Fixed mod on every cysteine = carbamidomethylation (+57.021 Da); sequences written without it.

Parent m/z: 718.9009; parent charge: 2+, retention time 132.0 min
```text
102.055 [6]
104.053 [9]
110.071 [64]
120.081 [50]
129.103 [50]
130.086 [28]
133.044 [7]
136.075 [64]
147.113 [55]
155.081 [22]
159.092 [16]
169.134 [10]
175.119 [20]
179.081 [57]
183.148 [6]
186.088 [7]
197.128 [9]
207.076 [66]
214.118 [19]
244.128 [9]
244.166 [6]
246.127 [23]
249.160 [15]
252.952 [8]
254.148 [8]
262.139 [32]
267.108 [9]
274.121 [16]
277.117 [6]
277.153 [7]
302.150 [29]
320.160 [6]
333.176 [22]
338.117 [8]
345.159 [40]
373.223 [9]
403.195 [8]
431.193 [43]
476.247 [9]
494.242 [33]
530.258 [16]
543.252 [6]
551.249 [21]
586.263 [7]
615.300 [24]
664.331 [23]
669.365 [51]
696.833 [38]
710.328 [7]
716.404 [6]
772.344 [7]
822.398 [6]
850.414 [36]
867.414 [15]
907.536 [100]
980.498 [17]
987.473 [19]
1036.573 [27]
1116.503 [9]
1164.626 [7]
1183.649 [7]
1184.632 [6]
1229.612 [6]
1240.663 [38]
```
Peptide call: VPGFEPYLVFLR [0.99]
Modifications: none; Precursor error: +0.6 ppm; Bonds covered: 6 of 11; From protein: Nuclear pore complex protein Nup205 (NEMVEDRAFT_v1g137206, A7SXW2); Protein positions: 715-726; Taxon: Nematostella vectensis; Residues whose order the peaks leave open: P6-L11
Labelled peaks: y7+ = 907.536 | immonium Y = 136.075 | y11++ = 669.365 | immonium F = 120.081 | int PGFE = 431.193 | y10+ = 1240.663 | int PGF = 302.150 | y8+ = 1036.573 | y1+ = 175.119 | b5+ = 530.258 | a2+ = 169.134 | b2+ = 197.128 | b3+ = 254.148 | y9+ = 1183.649 | immonium E = 102.055
Probably mixed in: CLALLDYLTNNK [z=2] - y1+ = 147.113 | b2+ = 274.121 | b3+ = 345.159 | y4+ = 476.247 | y7+ = 867.414 | y8+ = 980.498 | y10+ = 1164.626

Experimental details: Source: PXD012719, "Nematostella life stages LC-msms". Species sampled: Nematostella vectensis. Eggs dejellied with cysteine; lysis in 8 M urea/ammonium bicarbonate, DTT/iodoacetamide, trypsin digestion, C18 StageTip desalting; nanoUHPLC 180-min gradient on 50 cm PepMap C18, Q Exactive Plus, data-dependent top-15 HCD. The peptides result from digestion with trypsin. Fragmentation type: HCD.